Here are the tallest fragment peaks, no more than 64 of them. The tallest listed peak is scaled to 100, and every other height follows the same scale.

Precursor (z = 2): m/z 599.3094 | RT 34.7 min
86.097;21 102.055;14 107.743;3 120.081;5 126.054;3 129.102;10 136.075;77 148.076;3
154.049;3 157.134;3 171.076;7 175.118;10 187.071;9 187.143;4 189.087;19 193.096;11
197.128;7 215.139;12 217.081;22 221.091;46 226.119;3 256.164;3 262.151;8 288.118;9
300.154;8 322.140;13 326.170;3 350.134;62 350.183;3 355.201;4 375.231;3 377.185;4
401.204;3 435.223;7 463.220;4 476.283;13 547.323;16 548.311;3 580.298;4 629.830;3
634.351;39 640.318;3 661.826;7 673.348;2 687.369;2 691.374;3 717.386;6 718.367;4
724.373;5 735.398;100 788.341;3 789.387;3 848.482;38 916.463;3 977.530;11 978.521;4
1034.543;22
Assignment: YGEITSATLSR [99%]
Theoretical neutral mass: 1196.6037 Da
Precursor error: +0.4 ppm
Explained intensity: 83%
Bond coverage: 10 of 10
Taxon: Aspergillus brasiliensis
Order not shown by the fragments: none
What each peak is: 735.398: y7, 136.075: Imm-Y, 350.134: b3, 221.091: b2, 634.351: y6, 848.482: y8, 1034.543: y10, 86.097: Imm-L/I, 189.087: int TS, 547.323: y5, 102.055: Imm-E, 476.283: y4, 322.140: a3, 215.139: int IT, 977.530: y9, 193.096: a2, 175.118: y1, 187.071: int GE, 300.154: int GEI, 262.151: y2, 435.223: a4, 171.076: int TS-18, 197.128: int IT-18, 717.386: y7-18, 718.367: y7-17, 187.143: int IT-28, 463.220: b4, 401.204: int GEIT, 375.231: y3

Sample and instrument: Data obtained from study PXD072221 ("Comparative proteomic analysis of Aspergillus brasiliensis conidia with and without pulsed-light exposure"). The sample analysed here came from Aspergillus brasiliensis CBS 101740. Conditions of this sample: strain: CBS 101740; material: conidia; treatment: untreated control; dose: 0 J/cm2. Protease for the digest: trypsin. Run on Q Exactive HF.